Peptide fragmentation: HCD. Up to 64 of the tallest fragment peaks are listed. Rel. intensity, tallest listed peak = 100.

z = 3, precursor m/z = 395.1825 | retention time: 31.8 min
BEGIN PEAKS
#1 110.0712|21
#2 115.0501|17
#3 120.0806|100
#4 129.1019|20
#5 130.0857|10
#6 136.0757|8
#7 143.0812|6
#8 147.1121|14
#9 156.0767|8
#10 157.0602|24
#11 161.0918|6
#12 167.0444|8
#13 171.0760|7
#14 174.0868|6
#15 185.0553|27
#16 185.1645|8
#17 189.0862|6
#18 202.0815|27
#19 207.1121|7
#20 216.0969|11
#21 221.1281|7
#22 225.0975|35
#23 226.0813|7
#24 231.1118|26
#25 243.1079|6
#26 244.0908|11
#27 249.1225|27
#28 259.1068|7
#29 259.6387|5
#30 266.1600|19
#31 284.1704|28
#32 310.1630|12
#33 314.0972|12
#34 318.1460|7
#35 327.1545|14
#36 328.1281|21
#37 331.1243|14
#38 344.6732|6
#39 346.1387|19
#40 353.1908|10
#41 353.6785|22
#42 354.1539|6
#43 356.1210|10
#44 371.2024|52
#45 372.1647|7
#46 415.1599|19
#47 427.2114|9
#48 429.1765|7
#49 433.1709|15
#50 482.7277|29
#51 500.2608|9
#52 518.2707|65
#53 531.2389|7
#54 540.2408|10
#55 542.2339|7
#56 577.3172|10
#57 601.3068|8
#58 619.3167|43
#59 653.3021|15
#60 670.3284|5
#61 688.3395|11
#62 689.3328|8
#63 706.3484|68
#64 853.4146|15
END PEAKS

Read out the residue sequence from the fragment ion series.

The precursor's neutral mass is 1182.526 Da, given m/z 395.1825 and charge 3+.

Reading from the C-terminal end, the y series starts at water plus a proton (19.018):
y1 147.1121: +128.0943 = K
y2 284.1704: +137.0583 = H
y3 371.2024: +87.0320 = S
y4 518.2707: +147.0683 = F
y5 619.3167: +101.0460 = T
y6 706.3484: +87.0317 = S
y7 853.4146: +147.0662 = F
The gap from the last y ion to the whole peptide (MH+) is 330.12, which corresponds to an unresolved gap

b ladder (N-terminus first), start = proton (1.007):
b2 202.0815: +201.0742 = possibly N + S (order not shown)
b3 331.1243: +129.0428 = E

Combined: {201.0742}EFSTFSHK. These steps give only the mass of each gap.

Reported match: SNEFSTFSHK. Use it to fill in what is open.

- SN: calculated 201.075, observed 201.0742
Its calculated mass is 1182.531 Da, and the precursor gives 1182.526.

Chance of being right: 99%
Ions assigned: 120.0806 [imm(F)], 706.3484 [y6], 518.2707 [y4], 371.2024 [y3], 619.3167 [y5], 225.0975 [internal-SH], 482.7277 [y8-H2O++], 284.1704 [y2], 185.0553 [b2-NH3], 249.1225 [internal-TF], 202.0815 [b2], 231.1118 [internal-TF-H2O], 353.6785 [y6++], 110.0712 [imm(H)], 129.1019 [y1-H2O], 266.1600 [y2-H2O], 853.4146 [y7], 147.1121 [y1], 331.1243 [b3], 310.1630 [y5++], 314.0972 [b3-NH3], 216.0969 [internal-NE-CO], 244.0908 [internal-NE], 688.3395 [y6-H2O], 130.0857 [y1-NH3], 353.1908 [y3-H2O], 540.2408 [y9-NH3++], 427.2114 [y7++], 500.2608 [y4-H2O], 601.3068 [y5-H2O], 171.0760 [internal-ST-H2O], 226.0813 [internal-NE-H2O], 372.1647 [internal-FSH], 221.1281 [internal-TF-CO], 161.0918 [internal-ST-CO], 354.1539 [internal-FSH-H2O], 189.0862 [internal-ST], 344.6732 [y6-H2O++], 174.0868 [a2], 259.6387 [y4++]